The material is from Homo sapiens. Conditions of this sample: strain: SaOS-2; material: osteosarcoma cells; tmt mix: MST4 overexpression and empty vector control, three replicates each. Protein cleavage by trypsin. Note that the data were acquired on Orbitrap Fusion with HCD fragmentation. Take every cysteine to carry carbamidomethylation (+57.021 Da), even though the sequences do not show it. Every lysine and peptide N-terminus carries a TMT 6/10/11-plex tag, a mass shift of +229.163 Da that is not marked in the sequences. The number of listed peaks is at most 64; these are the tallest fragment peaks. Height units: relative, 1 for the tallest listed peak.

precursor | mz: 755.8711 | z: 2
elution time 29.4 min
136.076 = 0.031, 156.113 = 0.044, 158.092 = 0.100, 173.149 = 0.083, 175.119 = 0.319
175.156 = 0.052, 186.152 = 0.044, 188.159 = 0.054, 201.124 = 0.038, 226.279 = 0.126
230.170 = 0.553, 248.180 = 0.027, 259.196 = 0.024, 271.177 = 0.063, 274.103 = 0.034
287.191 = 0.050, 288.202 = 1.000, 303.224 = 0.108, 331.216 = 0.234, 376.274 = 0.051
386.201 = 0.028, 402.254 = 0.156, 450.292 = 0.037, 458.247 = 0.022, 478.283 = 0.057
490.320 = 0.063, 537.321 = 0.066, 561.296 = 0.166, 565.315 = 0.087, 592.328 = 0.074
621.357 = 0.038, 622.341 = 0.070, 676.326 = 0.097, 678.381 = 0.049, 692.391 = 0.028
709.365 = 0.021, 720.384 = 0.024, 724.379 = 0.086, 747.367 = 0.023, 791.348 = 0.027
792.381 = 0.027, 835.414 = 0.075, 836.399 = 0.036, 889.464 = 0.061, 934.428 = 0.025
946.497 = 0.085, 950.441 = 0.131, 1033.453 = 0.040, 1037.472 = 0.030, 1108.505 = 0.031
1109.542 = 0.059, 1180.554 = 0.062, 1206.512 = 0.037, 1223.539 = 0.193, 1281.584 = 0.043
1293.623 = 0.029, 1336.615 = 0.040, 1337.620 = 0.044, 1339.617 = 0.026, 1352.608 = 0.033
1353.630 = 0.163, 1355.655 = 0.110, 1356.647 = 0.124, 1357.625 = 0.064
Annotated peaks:
ion	m/z
y2	288.202
intact tag	230.170
y1	175.119
b1	331.216
b9	1223.539
y5	561.296
b6	950.441
a1	303.224
y1-NH3	158.092
y6	676.326
b5	835.414
b3	592.328
y2-NH3	271.177
b2	478.283
b10 isotope	1337.620
y9	1033.453
b10	1336.615
a2	450.292
b9-NH3	1206.512
internal-DSA	274.103
b8	1108.505
b7	1037.472
y3-NH3	386.201
a4	692.391
y7	791.348
b4	720.384
Peptide call: TFNQDDSADLR
ID confidence: confident
Mods: only the fixed ones; Molecular formula: C60[13C]4H100N17[15N]O24; Monoisotopic mass: 1509.7262 Da; Error: +0.9 ppm; Explained intensity: 61%; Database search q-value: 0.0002; From protein: Microtubule cross-linking factor 1 (MTCL1, Q9Y4B5); Observed mass: 1509.728 Da